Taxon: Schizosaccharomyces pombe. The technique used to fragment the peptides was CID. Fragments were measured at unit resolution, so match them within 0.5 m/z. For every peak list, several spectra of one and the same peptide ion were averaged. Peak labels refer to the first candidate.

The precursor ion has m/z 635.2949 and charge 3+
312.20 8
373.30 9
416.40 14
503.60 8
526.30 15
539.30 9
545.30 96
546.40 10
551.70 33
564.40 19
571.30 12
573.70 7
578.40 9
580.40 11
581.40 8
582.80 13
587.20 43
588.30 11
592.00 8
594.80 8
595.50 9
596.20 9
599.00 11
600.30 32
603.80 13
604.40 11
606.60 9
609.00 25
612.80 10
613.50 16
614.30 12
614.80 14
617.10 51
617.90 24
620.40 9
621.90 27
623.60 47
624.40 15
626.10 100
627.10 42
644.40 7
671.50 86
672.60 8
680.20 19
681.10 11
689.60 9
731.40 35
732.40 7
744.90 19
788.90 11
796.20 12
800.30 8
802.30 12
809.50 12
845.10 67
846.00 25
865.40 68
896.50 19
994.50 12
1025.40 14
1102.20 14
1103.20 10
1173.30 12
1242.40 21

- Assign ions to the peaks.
  y3 = 416.40, y4 = 545.30, y5 = 644.40, y6 = 731.40, y7 = 802.30, b3 = 312.20, b5 = 526.30, b10 2+ = 551.70, b11 = 1173.30, b11 2+ = 587.20, b13 2+ = 680.20, b14 2+ = 744.90, b16 2+ = 865.40, b11-H2O 2+ = 578.40, b12-H2O 2+ = 621.90, b13-H2O 2+ = 671.50, y4 M+1 = 546.40, y6 M+1 = 732.40

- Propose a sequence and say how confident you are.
  DPVDVNM[+15.9949]EDAASVEQIR (almost certain, 99%)

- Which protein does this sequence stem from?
  Rho GDP-dissociation inhibitor (SPAC6F12.06, O14224), residues 84 to 100.

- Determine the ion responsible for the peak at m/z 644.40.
  The m/z 644.40 peak is y5, meaning the last 5 residues (VEQIR), charge 1+.

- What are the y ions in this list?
  y3, y4, y5, y6 and y7.

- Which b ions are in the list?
  b3, b5, b10, b11, b13, b14 and b16.